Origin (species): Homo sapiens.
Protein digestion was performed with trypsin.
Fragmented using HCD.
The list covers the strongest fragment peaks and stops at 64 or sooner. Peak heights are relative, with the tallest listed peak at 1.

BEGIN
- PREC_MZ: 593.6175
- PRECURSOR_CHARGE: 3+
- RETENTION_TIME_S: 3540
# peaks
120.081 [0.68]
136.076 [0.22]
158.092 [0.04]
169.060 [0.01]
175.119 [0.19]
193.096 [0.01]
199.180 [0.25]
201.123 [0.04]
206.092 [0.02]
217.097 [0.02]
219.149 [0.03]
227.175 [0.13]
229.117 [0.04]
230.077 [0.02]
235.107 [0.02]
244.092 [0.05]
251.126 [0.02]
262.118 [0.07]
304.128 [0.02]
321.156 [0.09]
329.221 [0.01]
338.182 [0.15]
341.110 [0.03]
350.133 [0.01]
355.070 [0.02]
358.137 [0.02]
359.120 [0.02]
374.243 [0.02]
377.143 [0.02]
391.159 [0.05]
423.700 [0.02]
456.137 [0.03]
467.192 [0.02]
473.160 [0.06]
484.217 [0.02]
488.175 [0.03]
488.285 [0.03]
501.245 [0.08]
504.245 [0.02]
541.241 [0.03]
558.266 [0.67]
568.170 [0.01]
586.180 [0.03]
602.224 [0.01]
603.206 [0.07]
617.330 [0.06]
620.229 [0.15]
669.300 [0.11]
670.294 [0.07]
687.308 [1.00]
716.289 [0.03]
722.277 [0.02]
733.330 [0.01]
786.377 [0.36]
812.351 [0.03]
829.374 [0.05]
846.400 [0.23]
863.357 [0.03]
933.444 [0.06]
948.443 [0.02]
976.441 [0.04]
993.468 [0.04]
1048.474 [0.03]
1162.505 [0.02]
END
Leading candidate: LIFNENDFVEGYYR
Est. probability: 0.99
Mods: none | Chemical formula: C83H115N19O25 | Theoretical neutral mass: 1777.8312 Da | Matched intensity: 87% | Cleavages seen: 12 of 13 | Protein match: Chondroitin sulfate N-acetylgalactosaminyltransferase 2 (CSGALNACT2, Q8N6G5) | Organism: Homo sapiens | Neutral mass: 1777.831 Da | Order not fixed by the main ion series: none
Fragment annotation:
120.081 imm(F)
136.076 imm(Y)
158.092 y1-17
175.119 y1
199.180 a2
201.123 int VE-28
227.175 b2
229.117 int VE
230.077 int ND
244.092 int NE
251.126 y3^2
262.118 int FN
321.156 y2-17
338.182 y2
341.110 int END-18
350.133 int EGY
358.137 int NEN
359.120 int END
374.243 b3
377.143 int NDF
391.159 int FNE
473.160 int NEND
484.217 y3-17
488.285 b4
501.245 y3
504.245 int IFNE
541.241 y4-17
558.266 y4
617.330 b5
669.300 y5-18
687.308 y5
786.377 y6
829.374 b7-17
846.400 b7
933.444 y7
976.441 b8-17
993.468 b8
1048.474 y8
1162.505 y9